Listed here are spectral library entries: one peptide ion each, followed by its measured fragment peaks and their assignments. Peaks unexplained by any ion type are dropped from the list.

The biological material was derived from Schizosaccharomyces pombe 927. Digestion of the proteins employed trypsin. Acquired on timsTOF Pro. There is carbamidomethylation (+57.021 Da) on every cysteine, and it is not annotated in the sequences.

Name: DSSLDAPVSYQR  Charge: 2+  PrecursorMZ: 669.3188
229.117   0.028 internal LD, 272.087   0.100 b3-H2O, 316.149   0.049 internal SLD, 385.174   0.032 b4-H2O, 403.180   0.065 b4,
500.201   0.083 b5-H2O, 518.205   0.029 b5, 553.273   0.180 y4, 589.245   0.082 b6, 652.342   0.063 y5,
749.393   1.000 y6, 820.431   0.329 y7, 935.456   0.512 y8
Match probability: 99%

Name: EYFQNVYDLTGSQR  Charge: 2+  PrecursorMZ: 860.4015
293.109   0.265 b2, 377.184   0.236 internal NVY, 447.232   0.372 y4, 548.277   0.491 y5, 661.366   0.635 y6,
682.294   0.157 b5, 764.324   0.142 b6-NH3, 776.388   1.000 y7, 781.355   0.219 b6, 851.380   0.506 parent-H2O++,
939.453   0.554 y8, 1038.515   0.588 y9, 1152.572   0.663 y10, 1719.805   0.598 parent
Match probability: 99%